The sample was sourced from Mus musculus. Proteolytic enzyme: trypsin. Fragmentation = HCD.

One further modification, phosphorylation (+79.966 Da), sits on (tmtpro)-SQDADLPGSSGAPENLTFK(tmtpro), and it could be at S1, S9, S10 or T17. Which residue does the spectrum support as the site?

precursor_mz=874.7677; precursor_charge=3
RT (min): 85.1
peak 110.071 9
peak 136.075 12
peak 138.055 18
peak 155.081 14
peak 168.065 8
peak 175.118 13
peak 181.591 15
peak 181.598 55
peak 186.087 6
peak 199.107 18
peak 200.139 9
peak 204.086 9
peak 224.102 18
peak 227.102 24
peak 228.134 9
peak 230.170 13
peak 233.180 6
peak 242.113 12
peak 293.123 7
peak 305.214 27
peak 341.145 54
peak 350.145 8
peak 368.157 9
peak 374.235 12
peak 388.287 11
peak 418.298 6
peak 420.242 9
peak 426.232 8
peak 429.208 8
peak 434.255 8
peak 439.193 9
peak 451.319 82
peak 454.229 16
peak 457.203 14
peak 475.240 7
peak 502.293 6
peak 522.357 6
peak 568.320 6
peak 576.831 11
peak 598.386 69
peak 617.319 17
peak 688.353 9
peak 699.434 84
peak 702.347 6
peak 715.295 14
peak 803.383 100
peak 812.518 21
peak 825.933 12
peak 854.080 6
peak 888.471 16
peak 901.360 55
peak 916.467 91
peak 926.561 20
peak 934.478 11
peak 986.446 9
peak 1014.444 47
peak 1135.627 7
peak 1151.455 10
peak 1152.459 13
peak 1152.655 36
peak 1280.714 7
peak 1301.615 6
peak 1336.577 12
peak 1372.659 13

Modification at S1 explains b3 at 715.295, b5 at 901.360 and b6 at 1014.444; modification at S9 does not. Checked against b3 at 715.295, b5 at 901.360 and b6 at 1014.444: S1 fits, no fit for S10. The signal assigned to y3 at 699.434, b5 at 901.360 and b6 at 1014.444 is compatible with S1 and not with T17. The answer is S1, corresponding to (tmtpro)-S(ph)QDADLPGSSGAPENLTFK(tmtpro).

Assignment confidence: firm
Interpreted peaks: internal PG (155.081) | internal PE-CO (199.107) | internal NL-CO (200.139) | internal PGS-H2O (224.102) | internal PE (227.102) | internal NL (228.134) | internal PGS (242.113) | cleaved tag (305.214) | internal PEN (341.145) | y1 (451.319) | internal PENL (454.229) | internal PGSSGA (457.203) | b2-H3PO4 (502.293) | y7-NH3^2 (568.320) | y7^2 (576.831) | y2 (598.386) | b3-H3PO4 (617.319) | b4-H3PO4 (688.353) | y3 (699.434) | internal PENLTF (702.347) | b3 (715.295) | b5-H3PO4 (803.383) | y4 (812.518) | b5 (901.360) | b6-H3PO4 (916.467) | y5 (926.561) | a6 (986.446) | b6 (1014.444) | y7-NH3 (1135.627) | y7 (1152.655) | y9 (1280.714) | b11-H3PO4 (1301.615) | b12-H3PO4 (1372.659)